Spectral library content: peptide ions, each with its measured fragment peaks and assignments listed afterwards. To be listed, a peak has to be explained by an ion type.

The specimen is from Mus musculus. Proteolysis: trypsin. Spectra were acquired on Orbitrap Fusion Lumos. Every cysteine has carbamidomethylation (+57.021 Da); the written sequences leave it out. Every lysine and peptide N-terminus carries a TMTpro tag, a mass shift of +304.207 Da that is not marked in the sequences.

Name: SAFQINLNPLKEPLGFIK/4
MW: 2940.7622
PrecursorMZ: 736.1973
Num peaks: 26
120.080 33 imm(F)
183.149 10 internal PL-28
200.139 5 internal IN-28
211.144 5 internal PL
228.134 11 internal IN
305.214 23 tag ion
392.245 8 b1
451.319 70 y1
463.282 42 b2
562.351 8 internal KE
564.403 24 y2
582.357 5 a3
610.350 57 b3
643.445 8 internal PLK
710.414 6 a4
711.471 7 y3
738.409 100 b4
768.490 26 y4
772.487 16 internal PLKE
851.492 21 b5
965.535 21 b6
978.628 28 y6
1078.620 14 b7
1107.667 5 y7
1750.108 36 y10
1864.149 8 y11
Est. probability: 99%

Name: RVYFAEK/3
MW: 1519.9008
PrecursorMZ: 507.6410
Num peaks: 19
120.080 49 imm(F)
136.075 52 imm(Y)
231.161 19 b1(2+)
305.214 56 tag ion
451.319 100 y1
535.801 24 b6(2+)
543.357 71 b2-17
562.351 12 y2-18
580.362 33 y2
651.399 39 y3
706.420 61 b3-17
798.464 22 y4
853.488 23 b4-17
913.557 32 a5
941.551 11 b5
1042.599 49 a6
1060.594 11 y6
1070.592 28 b6
1520.907 81 precursor
Est. probability: 99%